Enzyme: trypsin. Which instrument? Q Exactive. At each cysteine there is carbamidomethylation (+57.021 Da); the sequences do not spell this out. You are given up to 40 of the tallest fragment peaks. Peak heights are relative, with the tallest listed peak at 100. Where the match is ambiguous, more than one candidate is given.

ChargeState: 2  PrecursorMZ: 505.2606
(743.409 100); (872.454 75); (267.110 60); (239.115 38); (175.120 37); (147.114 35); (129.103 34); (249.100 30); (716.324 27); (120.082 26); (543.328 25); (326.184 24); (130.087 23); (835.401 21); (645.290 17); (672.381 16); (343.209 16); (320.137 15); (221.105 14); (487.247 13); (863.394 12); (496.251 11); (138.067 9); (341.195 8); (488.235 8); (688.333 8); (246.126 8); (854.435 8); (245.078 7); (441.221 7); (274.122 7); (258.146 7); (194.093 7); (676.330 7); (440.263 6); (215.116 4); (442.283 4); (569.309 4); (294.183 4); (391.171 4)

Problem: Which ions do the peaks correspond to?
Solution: 175.120 = y1; 239.115 = a2; 249.100 = b2-H2O; 267.110 = b2; 320.137 = b3-H2O; 326.184 = y3-NH3; 343.209 = y3; 442.283 = y4; 496.251 = parent-H2O 2+; 543.328 = y5; 743.409 = y7; 835.401 = b8; 854.435 = y8-H2O; 872.454 = y8

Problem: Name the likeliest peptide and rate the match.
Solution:
1. HEAETVPAR (0.99)